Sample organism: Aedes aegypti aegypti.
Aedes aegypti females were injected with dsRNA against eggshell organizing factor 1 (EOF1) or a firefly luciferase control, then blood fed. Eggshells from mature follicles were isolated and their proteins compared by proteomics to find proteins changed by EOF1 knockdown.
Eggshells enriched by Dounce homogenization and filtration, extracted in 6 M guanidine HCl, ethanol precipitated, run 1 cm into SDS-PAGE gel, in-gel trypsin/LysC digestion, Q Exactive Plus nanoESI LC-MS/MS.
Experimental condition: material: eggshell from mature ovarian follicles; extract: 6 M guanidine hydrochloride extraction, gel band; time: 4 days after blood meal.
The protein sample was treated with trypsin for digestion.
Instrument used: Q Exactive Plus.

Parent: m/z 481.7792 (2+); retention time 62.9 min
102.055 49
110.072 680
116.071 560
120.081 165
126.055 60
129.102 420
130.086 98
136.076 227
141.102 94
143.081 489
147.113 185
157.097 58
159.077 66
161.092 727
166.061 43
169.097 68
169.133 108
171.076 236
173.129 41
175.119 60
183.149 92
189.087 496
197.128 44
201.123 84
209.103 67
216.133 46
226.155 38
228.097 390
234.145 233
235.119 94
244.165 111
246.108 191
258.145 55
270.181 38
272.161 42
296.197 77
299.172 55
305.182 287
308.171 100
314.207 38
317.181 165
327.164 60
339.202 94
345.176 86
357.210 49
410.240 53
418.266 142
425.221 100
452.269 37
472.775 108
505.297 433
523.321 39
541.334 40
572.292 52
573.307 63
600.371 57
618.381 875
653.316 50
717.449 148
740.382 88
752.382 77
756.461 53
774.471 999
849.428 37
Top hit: STGVLSLASK, 99%
Elemental formula: C41H75N11O15
Calculated mass: 961.5444 Da
Share of listed intensity explained: 64%
Source protein: Uncharacterized protein (110678777, A0A6I8U4P4)
Location: 463-472
Species: Aedes aegypti
Neutral mass: 961.544 Da
Peak labels: 129.102 (y1-18), 130.086 (y1-17), 147.113 (y1), 157.097 (int(GV)), 159.077 (int(TG)), 161.092 (a2), 171.076 (b2-18), 173.129 (int(LS-28)), 189.087 (b2), 201.123 (int(LS)), 216.133 (y2-18), 228.097 (b3-18), 234.145 (y2), 246.108 (b3), 258.145 (int(TGV)), 270.181 (int(GVL)), 272.161 (int(SLA)), 296.197 (int(LSL-18)), 305.182 (y3), 314.207 (int(LSL)), 317.181 (a4), 327.164 (b4-18), 345.176 (b4), 357.210 (int(GVLS)), 418.266 (y4), 472.775 (precursor-18^2), 505.297 (y5), 600.371 (y6-18), 618.381 (y6), 717.449 (y7), 756.461 (y8-18), 774.471 (y8)